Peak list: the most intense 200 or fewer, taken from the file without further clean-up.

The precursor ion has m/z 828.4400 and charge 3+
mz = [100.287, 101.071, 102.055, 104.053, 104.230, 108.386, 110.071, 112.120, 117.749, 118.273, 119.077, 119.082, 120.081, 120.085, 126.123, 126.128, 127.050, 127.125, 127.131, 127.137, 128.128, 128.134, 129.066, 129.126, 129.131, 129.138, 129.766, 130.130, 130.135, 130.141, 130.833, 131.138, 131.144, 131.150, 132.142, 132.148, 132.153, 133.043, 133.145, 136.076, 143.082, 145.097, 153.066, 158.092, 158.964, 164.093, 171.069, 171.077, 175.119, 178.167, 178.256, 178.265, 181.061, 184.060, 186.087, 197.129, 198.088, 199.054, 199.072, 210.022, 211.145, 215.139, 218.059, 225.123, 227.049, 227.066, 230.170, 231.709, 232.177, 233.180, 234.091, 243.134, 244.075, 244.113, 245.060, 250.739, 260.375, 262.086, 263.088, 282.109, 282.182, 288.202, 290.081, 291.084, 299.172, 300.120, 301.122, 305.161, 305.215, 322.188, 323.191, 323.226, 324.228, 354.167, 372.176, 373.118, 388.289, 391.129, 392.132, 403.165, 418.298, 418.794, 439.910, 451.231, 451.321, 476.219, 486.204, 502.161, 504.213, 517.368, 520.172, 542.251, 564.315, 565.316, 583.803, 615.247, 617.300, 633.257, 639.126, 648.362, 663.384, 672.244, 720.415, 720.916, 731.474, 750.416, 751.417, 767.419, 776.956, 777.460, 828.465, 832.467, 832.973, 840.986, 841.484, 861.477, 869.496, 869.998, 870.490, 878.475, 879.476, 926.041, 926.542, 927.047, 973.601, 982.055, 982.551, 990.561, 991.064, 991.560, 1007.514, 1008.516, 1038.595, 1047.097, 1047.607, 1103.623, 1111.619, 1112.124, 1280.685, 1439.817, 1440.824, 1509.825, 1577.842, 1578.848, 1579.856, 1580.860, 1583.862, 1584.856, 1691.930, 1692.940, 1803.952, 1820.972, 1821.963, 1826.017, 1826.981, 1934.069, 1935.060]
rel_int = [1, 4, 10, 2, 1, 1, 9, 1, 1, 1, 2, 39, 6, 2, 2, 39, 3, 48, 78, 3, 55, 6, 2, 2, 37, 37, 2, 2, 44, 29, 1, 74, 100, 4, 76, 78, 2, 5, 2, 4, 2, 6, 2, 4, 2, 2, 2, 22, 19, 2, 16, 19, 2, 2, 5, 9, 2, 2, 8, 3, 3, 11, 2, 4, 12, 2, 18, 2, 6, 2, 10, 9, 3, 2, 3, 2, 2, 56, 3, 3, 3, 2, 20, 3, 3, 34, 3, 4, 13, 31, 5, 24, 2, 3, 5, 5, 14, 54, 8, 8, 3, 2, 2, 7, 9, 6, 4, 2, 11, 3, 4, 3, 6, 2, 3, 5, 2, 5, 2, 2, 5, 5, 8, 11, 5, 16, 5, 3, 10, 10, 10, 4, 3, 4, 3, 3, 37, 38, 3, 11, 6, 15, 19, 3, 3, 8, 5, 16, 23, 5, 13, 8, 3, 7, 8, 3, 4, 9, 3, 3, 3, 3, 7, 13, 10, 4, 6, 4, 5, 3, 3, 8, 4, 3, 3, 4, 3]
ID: TC[Carbamidomethyl]EIEIGQLK[TMTpro]EQSVLEFR
Confidence in the match: confident
Other contenders: none in contention
Calculated mass: 2482.3062 Da; Cleavages seen: 16 of 17; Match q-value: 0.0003; Protein's organism: Mus musculus; Neutral mass: 2482.298 Da; Residues the ladder does not order: T1-C2
Peak assignments:
m/z 175.119: y(1)
m/z 322.188: y(2)
m/z 451.231: y(3)
m/z 564.315: y(4)
m/z 663.384: y(5)
m/z 750.416: y(6)
m/z 878.475: y(7)
m/z 1007.514: y(8)
m/z 1439.817: y(9)
m/z 720.415: y(9)++
m/z 776.956: y(10)++
m/z 840.986: y(11)++
m/z 869.496: y(12)++
m/z 926.041: y(13)++
m/z 990.561: y(14)++
m/z 1047.097: y(15)++
m/z 1111.619: y(16)++
m/z 262.086: b(2)
m/z 391.129: b(3)
m/z 504.213: b(4)
m/z 633.257: b(5)
m/z 158.092: y(1)-NH3
m/z 305.161: y(2)-NH3
m/z 832.467: y(11)-NH3++
m/z 982.055: y(14)-NH3++
m/z 1038.595: y(15)-NH3++
m/z 244.075: b(2)-H2O
m/z 373.118: b(3)-H2O
m/z 486.204: b(4)-H2O
m/z 615.247: b(5)-H2O
m/z 234.091: a(2)
m/z 476.219: a(4)
m/z 186.087: internal-GQ
m/z 215.139: internal-EI-CO
m/z 225.123: internal-EI-H2O
m/z 243.134: internal-EI
m/z 290.081: internal-C[Carbamidomethyl]E
m/z 299.172: internal-IGQ
m/z 354.167: internal-EIE-H2O
m/z 372.176: internal-EIE
m/z 403.165: internal-C[Carbamidomethyl]EI
m/z 731.474: internal-GQLK[TMTpro]
m/z 101.071: imm(Q)
m/z 102.055: imm(E)
m/z 120.081: imm(F)
m/z 133.043: imm(C(cam))
m/z 305.215: whole tag
m/z 126.123: reporter ion
m/z 126.128: reporter ion
m/z 127.125: reporter ion
m/z 127.131: reporter ion
m/z 127.137: reporter ion
m/z 128.128: reporter ion
m/z 128.134: reporter ion
m/z 129.126: reporter ion
m/z 129.131: reporter ion
m/z 129.138: reporter ion
m/z 130.130: reporter ion
m/z 130.135: reporter ion
m/z 130.141: reporter ion
m/z 131.138: reporter ion
m/z 131.144: reporter ion
m/z 131.150: reporter ion
m/z 132.142: reporter ion
m/z 132.148: reporter ion
m/z 132.153: reporter ion
m/z 133.145: reporter ion
m/z 263.088: b(2) 13C
m/z 291.084: internal-C[Carbamidomethyl]E 13C
m/z 323.191: y(2) 13C
m/z 392.132: b(3) 13C
m/z 565.316: y(4) 13C
m/z 720.916: y(9)++ 13C
m/z 751.417: y(6) 13C
m/z 777.460: y(10)++ 13C
m/z 832.973: y(11)-NH3++ 13C
m/z 841.484: y(11)++ 13C
m/z 869.998: y(12)++ 13C
m/z 879.476: y(7) 13C
m/z 926.542: y(13)++ 13C
m/z 927.047: y(13)++ 13C2
m/z 982.551: y(14)-NH3++ 13C
m/z 991.064: y(14)++ 13C
m/z 991.560: y(14)++ 13C2
m/z 1008.516: y(8) 13C
m/z 1047.607: y(15)++ 13C
m/z 1112.124: y(16)++ 13C
m/z 1440.824: y(9) 13C

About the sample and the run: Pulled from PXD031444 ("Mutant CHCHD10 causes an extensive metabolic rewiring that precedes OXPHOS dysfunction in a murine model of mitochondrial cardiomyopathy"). The analysed material came from Mus musculus. The study asks how mutant CHCHD10 drives metabolic rewiring and the mitochondrial integrated stress response in the heart before bioenergetic failure. Heart tissue from CHCHD10 knock-in mutant mice and wild-type controls was profiled by proteomics. Experimental condition: material: heart. Peptides were generated by digestion with trypsin. Acquired on Orbitrap Fusion Lumos with HCD.